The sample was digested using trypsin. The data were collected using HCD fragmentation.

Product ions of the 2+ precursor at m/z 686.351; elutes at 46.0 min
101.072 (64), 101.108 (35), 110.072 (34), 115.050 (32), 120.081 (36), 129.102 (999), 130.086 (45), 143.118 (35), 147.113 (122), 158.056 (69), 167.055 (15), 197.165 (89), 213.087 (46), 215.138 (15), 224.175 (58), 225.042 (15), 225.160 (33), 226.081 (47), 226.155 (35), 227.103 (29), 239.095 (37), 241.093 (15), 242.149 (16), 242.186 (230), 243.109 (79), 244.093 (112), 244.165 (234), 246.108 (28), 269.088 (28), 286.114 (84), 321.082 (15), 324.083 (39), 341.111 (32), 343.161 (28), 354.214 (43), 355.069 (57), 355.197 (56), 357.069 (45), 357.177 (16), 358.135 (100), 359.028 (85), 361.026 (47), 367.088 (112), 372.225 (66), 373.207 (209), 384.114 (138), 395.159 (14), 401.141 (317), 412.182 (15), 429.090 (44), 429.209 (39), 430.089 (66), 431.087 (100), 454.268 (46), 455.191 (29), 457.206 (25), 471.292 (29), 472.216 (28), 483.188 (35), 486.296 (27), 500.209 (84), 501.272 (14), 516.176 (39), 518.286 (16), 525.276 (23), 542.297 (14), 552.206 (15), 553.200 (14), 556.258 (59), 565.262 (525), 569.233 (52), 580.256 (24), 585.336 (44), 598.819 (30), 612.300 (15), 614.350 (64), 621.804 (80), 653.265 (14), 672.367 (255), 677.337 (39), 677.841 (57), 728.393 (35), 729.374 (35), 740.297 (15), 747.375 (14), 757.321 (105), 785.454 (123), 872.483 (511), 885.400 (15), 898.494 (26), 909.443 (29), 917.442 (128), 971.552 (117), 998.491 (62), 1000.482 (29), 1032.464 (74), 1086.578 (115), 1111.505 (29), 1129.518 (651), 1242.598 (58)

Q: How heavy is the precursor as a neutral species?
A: The expression (m/z − 1.00728) × 2 evaluates to 1370.687 Da.

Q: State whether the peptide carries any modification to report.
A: Yes. What should be reported: carbamylation on the N-terminus.

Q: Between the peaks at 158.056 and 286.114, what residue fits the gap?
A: It works out to 128.058, which fits glutamine (Q) (residue mass 128.059).

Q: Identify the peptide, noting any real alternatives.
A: [+43.0058]-NQDVSISNVQPK
Confidence in the match: 90%
Alternatives: none found

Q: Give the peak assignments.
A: imm Q (101.072); imm K (101.108); y_1-H2O (129.102); y_1-NH3 (130.086); y_1 (147.113); b_1 (158.056); y_2-H2O (226.155); y_2 (244.165); b_2-NH3 (269.088); b_2 (286.114); internal QDV (343.161); y_3-H2O (354.214); y_3-NH3 (355.197); y_3 (372.225); b_3-NH3 (384.114); b_3 (401.141); internal SNVQ (429.209); y_4-NH3 (454.268); y_4 (471.292); a_4 (472.216); b_4-NH3 (483.188); b_4 (500.209); b_5-H2O (569.233); y_5 (585.336); y_11-H2O 2+ (598.819); y_6 (672.367); parent-H2O 2+ (677.337); parent-H2O 2+ isotope (677.841); y_7 (785.454); y_8 (872.483); y_9 (971.552); y_10 (1086.578); b_10-NH3 (1111.505)

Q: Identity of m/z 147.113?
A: Peak m/z 147.113 -> y_1: the last residue (K), charge 1+.

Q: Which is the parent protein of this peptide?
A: RNA-binding protein 33 (RBM33, Q96EV2), residues 878 to 889.

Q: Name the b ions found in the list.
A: b1, b2, b3 and b4.

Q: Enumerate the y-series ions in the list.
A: y1, y2, y3, y4, y5, y6, y7, y8, y9 and y10.